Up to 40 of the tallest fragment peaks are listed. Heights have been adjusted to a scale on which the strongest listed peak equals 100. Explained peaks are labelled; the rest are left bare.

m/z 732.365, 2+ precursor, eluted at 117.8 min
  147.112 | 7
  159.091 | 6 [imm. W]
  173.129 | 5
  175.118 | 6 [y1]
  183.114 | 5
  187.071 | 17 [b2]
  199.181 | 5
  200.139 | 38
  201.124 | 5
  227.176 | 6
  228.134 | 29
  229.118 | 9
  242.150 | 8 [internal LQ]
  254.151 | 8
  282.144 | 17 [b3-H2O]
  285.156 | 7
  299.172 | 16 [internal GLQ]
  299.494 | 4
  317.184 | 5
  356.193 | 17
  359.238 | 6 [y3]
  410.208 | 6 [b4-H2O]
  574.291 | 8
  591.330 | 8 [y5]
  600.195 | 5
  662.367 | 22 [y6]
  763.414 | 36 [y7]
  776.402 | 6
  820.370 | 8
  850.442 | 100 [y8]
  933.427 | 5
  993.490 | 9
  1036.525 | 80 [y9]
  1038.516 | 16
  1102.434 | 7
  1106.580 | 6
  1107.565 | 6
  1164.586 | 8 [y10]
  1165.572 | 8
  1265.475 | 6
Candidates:
- EGLQWSTATMALR (90%)
Molecular formula: C63H102N18O20S | Monoisotopic mass: 1462.7238 Da | Taxon: Bdellovibrio bacteriovorus | Measured neutral mass: 1462.715 Da

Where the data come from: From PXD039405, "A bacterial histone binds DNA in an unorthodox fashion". Experimental condition: organism: Bdellovibrio bacteriovorus; material: cells; extract: whole cell extract; method: Q Exactive, HCD, 120 min gradient. The protease here was trypsin. MS2 fragmentation method: HCD.